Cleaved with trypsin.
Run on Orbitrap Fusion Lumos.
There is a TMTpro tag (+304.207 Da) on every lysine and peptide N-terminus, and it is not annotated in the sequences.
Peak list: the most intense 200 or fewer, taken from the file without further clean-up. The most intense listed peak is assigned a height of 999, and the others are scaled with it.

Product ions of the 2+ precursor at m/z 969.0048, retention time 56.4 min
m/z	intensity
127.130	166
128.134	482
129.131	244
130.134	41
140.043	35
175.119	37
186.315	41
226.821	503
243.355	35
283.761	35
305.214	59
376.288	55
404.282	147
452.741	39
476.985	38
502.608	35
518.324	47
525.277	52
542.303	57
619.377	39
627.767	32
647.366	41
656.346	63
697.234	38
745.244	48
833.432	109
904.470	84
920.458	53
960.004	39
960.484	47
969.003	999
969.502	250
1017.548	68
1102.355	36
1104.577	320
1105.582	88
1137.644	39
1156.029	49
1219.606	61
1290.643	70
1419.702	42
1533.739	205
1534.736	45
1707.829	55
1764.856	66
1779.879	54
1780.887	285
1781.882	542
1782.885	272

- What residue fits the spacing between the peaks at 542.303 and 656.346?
  It works out to 114.043, which fits asparagine (N) (residue mass 114.043).

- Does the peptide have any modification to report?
  No, nothing to report.

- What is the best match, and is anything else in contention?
  * VNEADALYTNPAQAR 99%

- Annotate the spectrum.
  prec(2+) at 969.00, tag reporter at 128.13, y10 at 1104.58, prec(2+) M+1 at 969.50, tag reporter at 129.13, y14 at 1533.74, tag reporter at 127.13, b1 at 404.28, b5 at 833.43, y10 M+1 at 1105.58, b6 at 904.47, y12 at 1290.64, b7 at 1017.55, y6 at 656.35, y11 at 1219.61, tag ion at 305.21, y5 at 542.30, a1 at 376.29, y8 at 920.46, y5-NH3 at 525.28, prec-NH3(2+) at 960.48, b2 at 518.32, y14 M+1 at 1534.74, b3 at 647.37, tag reporter at 130.13, a3 at 619.38, prec-H2O(2+) at 960.00, y1 at 175.12

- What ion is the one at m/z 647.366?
  The peak at m/z 647.366 is the ion b3, which here means the first 3 residues (VNE), charge 1+.

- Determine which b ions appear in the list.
  b1, b2, b3, b5, b6 and b7.